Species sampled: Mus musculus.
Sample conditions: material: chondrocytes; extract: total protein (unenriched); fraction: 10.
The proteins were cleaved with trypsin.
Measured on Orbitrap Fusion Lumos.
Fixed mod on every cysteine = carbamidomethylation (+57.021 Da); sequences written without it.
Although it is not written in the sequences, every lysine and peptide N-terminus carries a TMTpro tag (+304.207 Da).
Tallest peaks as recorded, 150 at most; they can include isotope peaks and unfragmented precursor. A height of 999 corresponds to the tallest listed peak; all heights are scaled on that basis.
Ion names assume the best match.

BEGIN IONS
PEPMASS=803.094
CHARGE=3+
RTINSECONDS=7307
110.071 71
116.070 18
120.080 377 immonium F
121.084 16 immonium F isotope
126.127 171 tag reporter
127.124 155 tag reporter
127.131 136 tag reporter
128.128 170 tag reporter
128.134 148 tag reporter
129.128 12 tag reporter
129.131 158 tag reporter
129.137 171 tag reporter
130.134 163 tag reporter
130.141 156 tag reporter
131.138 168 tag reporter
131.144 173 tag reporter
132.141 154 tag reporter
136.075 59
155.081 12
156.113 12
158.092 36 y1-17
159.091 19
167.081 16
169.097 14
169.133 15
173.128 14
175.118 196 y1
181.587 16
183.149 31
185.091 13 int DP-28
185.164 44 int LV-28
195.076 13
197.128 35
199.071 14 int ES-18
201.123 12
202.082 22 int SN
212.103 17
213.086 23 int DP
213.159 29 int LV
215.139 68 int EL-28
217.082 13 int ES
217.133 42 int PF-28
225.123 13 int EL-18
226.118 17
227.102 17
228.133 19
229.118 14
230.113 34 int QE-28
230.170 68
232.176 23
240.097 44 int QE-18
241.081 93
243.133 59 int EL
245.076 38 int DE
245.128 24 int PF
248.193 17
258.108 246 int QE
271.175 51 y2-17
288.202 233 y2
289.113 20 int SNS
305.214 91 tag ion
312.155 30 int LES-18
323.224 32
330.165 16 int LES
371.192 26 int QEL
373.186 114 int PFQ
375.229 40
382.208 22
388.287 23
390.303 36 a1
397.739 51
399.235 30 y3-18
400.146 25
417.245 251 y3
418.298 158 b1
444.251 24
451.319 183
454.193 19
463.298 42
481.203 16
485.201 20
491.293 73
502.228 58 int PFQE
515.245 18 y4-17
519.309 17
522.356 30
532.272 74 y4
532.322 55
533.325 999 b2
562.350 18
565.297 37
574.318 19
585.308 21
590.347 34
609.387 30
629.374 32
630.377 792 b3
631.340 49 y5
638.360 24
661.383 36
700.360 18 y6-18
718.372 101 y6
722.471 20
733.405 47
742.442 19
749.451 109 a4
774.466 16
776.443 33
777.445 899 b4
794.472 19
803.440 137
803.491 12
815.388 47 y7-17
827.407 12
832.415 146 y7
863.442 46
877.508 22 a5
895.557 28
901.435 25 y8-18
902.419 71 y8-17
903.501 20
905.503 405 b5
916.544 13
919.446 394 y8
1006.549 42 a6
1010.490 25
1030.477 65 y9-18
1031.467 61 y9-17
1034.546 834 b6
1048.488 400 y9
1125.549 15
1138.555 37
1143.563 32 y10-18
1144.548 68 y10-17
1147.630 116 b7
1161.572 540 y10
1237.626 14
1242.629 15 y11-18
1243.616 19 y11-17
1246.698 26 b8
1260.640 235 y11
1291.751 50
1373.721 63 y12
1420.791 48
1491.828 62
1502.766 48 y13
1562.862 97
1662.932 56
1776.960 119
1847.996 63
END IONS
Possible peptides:
#1 LDPFQELVLESNSVDELR | 99%
Elemental formula: C100[13C]7H172N24[15N]2O36
Theoretical neutral mass: 2406.2603 Da
Intensity explained: 81%
Bonds covered: 17 of 17
Protein match: Ubiquitin carboxyl-terminal hydrolase 47 (Usp47, Q8BY87)
Precursor neutral mass: 2406.260 Da
Stretches of unproven order: none